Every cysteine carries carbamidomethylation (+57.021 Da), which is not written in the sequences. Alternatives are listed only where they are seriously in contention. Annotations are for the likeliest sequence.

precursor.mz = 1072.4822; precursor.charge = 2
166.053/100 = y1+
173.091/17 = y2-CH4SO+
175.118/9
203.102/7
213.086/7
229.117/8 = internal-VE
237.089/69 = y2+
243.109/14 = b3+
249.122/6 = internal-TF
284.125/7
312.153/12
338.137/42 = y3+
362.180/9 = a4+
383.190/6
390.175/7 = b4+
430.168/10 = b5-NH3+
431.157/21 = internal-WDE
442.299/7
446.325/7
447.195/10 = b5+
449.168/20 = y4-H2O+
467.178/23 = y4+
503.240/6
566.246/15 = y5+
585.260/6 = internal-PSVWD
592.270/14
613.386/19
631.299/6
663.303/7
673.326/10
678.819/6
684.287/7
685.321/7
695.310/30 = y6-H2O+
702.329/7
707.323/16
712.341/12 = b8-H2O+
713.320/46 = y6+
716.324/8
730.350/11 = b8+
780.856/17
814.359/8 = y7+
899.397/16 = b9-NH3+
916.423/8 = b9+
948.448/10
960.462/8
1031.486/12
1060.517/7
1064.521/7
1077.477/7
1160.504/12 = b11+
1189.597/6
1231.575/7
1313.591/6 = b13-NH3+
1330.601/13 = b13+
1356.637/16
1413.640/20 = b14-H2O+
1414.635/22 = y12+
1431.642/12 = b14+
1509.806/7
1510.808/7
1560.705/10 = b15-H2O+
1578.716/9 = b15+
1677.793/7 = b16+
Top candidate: AGNFGPSVWDEGLTFVETAM(ox)
How sure: high
Elemental formula: C96H138N22O32S
Matched intensity: 68%
Bond coverage: 13 of 19
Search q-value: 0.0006

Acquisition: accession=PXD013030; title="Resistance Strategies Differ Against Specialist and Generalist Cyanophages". The sample: organism: Synechococcus; treatment: cyanophage infection. Proteolytic enzyme: trypsin. The peptide ions were fragmented by HCD; the mass spectrometer was Q Exactive.